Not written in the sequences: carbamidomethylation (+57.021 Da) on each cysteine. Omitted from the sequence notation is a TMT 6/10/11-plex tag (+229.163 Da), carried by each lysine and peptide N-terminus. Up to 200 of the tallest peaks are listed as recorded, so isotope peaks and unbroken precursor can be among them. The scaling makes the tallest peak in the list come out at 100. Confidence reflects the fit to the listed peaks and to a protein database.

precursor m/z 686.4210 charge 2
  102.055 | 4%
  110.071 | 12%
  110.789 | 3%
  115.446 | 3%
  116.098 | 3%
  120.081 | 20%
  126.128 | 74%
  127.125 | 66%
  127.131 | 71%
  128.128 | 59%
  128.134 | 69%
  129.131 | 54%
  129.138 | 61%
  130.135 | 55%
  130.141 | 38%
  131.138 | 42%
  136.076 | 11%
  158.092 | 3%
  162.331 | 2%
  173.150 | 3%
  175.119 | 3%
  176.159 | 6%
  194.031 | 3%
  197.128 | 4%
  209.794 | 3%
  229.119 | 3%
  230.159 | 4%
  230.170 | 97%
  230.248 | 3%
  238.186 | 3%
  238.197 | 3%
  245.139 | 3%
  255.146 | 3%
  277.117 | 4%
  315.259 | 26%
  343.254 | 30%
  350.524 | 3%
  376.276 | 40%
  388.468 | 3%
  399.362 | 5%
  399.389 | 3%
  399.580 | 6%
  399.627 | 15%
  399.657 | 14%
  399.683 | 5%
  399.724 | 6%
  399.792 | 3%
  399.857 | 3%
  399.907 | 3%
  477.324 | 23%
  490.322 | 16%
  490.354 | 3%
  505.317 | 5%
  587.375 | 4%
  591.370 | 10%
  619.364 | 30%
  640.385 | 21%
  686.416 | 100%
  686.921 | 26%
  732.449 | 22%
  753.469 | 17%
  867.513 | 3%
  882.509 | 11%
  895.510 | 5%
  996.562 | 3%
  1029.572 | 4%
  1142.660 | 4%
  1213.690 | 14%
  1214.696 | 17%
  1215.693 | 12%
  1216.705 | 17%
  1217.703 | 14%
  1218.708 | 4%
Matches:
  LFELYTK (0.99)
Modified residues: only the fixed ones; Molecular formula: C61[13C]8H108N10[15N]2O16; Intensity explained: 83%; Bonds covered: 6 of 6; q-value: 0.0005; Protein's organism: Rattus norvegicus; Measured neutral mass: 1370.827 Da
Identified fragments: 376.276 = y1; 477.324 = y2; 640.385 = y3; 753.469 = y4; 882.509 = y5; 1029.572 = y6; 343.254 = b1; 490.322 = b2; 619.364 = b3; 732.449 = b4; 895.510 = b5; 996.562 = b6; 315.259 = a1; 591.370 = a3; 867.513 = a5; 686.416 = p(2+); 277.117 = internal-FE; 102.055 = immonium E; 120.081 = immonium F; 136.076 = immonium Y; 230.170 = tag ion; 126.128 = tag reporter; 127.125 = tag reporter; 127.131 = tag reporter; 128.128 = tag reporter; 128.134 = tag reporter; 129.131 = tag reporter; 129.138 = tag reporter; 130.135 = tag reporter; 130.141 = tag reporter; 131.138 = tag reporter; 686.921 = p(2+) 13C

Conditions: The biological material was derived from Rattus norvegicus. Cleavage enzyme: trypsin. Instrument: Q Exactive; fragmentation: HCD.